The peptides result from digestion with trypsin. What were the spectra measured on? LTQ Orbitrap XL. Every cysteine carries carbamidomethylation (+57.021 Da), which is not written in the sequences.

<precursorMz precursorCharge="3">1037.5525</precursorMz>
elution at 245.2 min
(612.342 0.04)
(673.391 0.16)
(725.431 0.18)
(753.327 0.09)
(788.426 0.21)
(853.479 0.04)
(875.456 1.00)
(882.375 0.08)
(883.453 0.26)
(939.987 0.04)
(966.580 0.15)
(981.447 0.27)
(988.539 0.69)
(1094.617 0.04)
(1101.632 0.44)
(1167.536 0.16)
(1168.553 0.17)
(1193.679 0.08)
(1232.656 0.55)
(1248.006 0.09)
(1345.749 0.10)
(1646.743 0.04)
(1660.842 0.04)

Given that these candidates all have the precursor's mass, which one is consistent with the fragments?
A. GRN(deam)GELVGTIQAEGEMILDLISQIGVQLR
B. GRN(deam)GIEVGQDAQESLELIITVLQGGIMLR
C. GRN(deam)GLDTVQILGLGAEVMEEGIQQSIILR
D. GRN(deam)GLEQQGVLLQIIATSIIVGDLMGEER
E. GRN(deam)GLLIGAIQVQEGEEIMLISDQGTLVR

Which one? E, GRN(deam)GLLIGAIQVQEGEEIMLISDQGTLVR. Per candidate, the matched b and y ions number 0 for A, 0 for B, 0 for C, 0 for D and 16 for E.

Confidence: highly likely
Peak labels:
y(6) 673.391
y(7) 788.426
y(8) 875.456
y(9) 988.539
y(10) 1101.632
y(11) 1232.656
y(12) 1345.749
y(15) 1660.842
b(6) 612.342
b(7) 725.431
b(9) 853.479
b(10) 966.580
b(11) 1094.617
b(12) 1193.679
b(17)^2+ 883.453
b(18)^2+ 939.987